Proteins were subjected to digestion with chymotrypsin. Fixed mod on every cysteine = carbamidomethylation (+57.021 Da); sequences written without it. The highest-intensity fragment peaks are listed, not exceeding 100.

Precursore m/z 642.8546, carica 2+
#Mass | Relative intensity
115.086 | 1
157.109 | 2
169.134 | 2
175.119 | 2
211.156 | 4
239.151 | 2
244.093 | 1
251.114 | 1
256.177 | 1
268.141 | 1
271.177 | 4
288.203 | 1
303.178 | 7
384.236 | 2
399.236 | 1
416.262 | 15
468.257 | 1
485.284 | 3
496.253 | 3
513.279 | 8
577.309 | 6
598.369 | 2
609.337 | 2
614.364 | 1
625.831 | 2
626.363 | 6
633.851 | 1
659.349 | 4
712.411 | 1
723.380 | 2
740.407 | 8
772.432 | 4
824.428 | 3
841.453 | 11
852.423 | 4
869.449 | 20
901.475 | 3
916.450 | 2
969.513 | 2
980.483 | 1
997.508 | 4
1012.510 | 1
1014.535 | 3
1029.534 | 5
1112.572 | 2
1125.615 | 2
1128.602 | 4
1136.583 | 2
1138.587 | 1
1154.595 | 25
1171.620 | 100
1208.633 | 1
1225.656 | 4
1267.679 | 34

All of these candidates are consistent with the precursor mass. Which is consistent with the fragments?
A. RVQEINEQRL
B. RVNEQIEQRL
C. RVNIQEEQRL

The answer is A. Matched b and y ions per candidate: 15 for A, 9 for B and 9 for C.

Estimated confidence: secure
Ion assignments:
239.151: b2-NH3
256.177: b2
271.177: y2-NH3
288.203: y2
384.236: b3
399.236: y3-NH3
416.262: y3
485.284: a4
496.253: b4-NH3
513.279: b4
577.309: b9(2+)
598.369: a5
609.337: b5-NH3
626.363: b5
633.851: precursor-H2O(2+)
659.349: y5
712.411: a6
723.380: b6-NH3
740.407: b6
772.432: y6
841.453: a7
852.423: b7-NH3
869.449: b7
901.475: y7
969.513: a8
980.483: b8-NH3
997.508: b8
1012.510: y8-NH3
1029.534: y8
1128.602: y9
1136.583: b9-NH3